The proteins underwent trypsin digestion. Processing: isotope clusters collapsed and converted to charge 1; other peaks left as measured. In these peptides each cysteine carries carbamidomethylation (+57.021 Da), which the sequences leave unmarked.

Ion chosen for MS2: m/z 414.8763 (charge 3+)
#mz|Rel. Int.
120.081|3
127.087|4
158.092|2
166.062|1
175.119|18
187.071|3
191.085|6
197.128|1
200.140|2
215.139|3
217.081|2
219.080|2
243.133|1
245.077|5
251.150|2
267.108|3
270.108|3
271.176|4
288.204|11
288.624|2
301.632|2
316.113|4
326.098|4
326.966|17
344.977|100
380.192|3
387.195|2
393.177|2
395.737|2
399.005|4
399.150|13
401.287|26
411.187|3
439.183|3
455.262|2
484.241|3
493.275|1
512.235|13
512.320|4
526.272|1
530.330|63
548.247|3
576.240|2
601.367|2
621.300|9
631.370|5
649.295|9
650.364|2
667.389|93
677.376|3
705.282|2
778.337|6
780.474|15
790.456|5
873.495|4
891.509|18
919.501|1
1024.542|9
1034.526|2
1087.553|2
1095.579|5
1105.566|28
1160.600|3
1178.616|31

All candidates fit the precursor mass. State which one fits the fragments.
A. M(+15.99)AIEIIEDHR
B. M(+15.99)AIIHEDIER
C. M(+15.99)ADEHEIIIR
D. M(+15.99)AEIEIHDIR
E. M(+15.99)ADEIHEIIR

Choice E (M(+15.99)ADEIHEIIR). Matched b and y ions stand at 4 for A, 4 for B, 8 for C, 5 for D and 11 for E.

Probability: 99%
Interpreted peaks:
175.119	y1
288.204	y2
401.287	y3
530.330	y4
667.389	y5
780.474	y6
455.262	y7(2+)
1024.542	y8
1095.579	y9
219.080	b2
576.240	b5
158.092	y1-NH3
271.176	y2-NH3
512.320	y4-H2O
650.364	y5-NH3
891.509	y7-H2O
270.108	b3-CH4SO
399.150	b4-CH4SO
512.235	b5-CH4SO
649.295	b6-CH4SO
778.337	b7-CH4SO
191.085	a2
187.071	int AD
215.139	int EI-CO
217.081	int DE-CO
243.133	int EI
245.077	int DE
251.150	int IH
267.108	int HE
316.113	int ADE
380.192	int EIH
493.275	int IHEI